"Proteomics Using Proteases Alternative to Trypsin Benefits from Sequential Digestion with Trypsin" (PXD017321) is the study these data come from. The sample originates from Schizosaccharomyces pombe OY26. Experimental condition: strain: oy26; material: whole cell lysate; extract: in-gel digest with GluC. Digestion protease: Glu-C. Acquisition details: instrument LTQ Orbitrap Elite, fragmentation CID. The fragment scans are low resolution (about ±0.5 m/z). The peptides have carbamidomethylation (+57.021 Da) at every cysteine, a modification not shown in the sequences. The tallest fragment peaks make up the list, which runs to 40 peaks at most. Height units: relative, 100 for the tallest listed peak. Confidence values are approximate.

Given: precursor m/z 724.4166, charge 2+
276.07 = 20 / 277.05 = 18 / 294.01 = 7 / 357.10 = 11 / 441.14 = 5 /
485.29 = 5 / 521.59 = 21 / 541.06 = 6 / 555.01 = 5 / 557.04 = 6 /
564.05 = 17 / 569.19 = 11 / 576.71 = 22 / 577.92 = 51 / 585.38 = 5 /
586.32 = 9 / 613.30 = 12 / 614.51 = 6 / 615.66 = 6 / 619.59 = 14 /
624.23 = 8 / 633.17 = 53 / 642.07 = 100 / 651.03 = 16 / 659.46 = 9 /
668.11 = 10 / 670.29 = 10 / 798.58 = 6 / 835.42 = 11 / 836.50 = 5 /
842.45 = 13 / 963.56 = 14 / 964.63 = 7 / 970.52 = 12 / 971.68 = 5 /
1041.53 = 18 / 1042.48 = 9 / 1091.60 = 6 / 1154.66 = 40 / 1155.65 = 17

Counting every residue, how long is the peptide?
14 residues long.

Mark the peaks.
y2 +QF 294.01 | y8 835.42 | y9 +K 963.56 | y10 +K 1091.60 | y13++ +GGE 668.11 | b4 357.10 | b5 +K 485.29 | b6 +K 613.30 | b8 +TK 842.45 | b10 +GA 970.52 | b11 +A 1041.53 | b12 +I 1154.66 | b12++ 577.92 | b13++ +Q 642.07 | y2-H2O 276.07 | a6 585.38 | y8 iso1 836.50 | y9 iso1 964.63 | b10 iso1 971.68 | b11 iso1 1042.48 | b12 iso1 1155.65

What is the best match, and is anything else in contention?
LGGEKKTKGAAIQF, very strong

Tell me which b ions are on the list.
b4, b5, b6, b8, b10, b11, b12 and b13.